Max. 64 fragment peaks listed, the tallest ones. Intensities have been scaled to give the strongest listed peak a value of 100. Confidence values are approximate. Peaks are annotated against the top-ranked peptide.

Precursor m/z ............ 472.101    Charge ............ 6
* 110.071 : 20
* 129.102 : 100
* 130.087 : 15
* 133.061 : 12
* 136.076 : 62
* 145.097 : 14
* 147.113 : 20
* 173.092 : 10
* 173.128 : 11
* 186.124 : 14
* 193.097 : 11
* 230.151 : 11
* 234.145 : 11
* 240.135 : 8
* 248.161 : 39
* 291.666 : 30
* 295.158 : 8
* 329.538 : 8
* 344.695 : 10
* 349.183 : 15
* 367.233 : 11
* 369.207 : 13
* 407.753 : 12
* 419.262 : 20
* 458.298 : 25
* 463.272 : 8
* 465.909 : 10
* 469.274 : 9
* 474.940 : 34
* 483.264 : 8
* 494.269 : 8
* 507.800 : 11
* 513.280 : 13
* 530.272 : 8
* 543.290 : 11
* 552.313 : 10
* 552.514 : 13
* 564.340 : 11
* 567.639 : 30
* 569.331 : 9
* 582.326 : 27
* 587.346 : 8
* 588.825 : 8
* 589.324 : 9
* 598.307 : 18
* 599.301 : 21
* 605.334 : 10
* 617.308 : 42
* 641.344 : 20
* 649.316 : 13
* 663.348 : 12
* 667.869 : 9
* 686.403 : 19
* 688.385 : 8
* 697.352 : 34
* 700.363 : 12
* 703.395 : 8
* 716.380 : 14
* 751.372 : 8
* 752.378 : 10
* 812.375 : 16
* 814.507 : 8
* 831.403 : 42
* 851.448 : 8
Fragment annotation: {"147.113": "y1 +K", "248.161": "y2 +T", "458.298": "y4 +PI", "587.346": "y5 +E", "686.403": "y6 +V", "814.507": "y7 +K", "407.753": "y7²⁺", "569.331": "y10²⁺ +SVH", "474.940": "y12³⁺ +ER", "513.280": "y13³⁺ +D", "567.639": "y14³⁺ +Y", "605.334": "y15³⁺ +L", "173.092": "b2 +AT", "507.800": "b9²⁺", "564.340": "b10²⁺ +L", "703.395": "b12²⁺ +YD", "129.102": "y1-H2O", "130.087": "y1-NH3", "230.151": "y2-H2O", "145.097": "a2", "110.071": "imm(H)", "136.076": "imm(Y)"}
Proposed peptide: ATEKKQKSILYDERSVHKVEPITK - 99%
Chemical formula: C125H211N35O39
Theoretical neutral mass: 2826.5603 Da
Share of listed intensity explained: 45%
Backbone bonds with an ion: 12 of 23
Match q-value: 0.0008
Protein: Proteasome subunit alpha type-2 (PSMA2, P25787)
Observed mass: 2826.562 Da
Order taken from the database: A1-T2, E3-I9, E13-R14, S15-H17, P21-I22
Another precursor seems to contribute: MERLSVDYGKKS, charge 3, m/z 471.58; its peaks: y2 234.145, y4 419.262, y5 582.326, b5 617.308, y6 697.352, b6 716.380, b7 831.403

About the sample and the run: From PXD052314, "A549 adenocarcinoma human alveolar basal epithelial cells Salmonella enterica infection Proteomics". Species in the dataset: Escherichia coli and Homo sapiens. Sample details: strain: A549; material: cells. Take into account that no protease digestion was applied to these peptides. MS2 spectra: HCD, acquired on Orbitrap Exploris 480.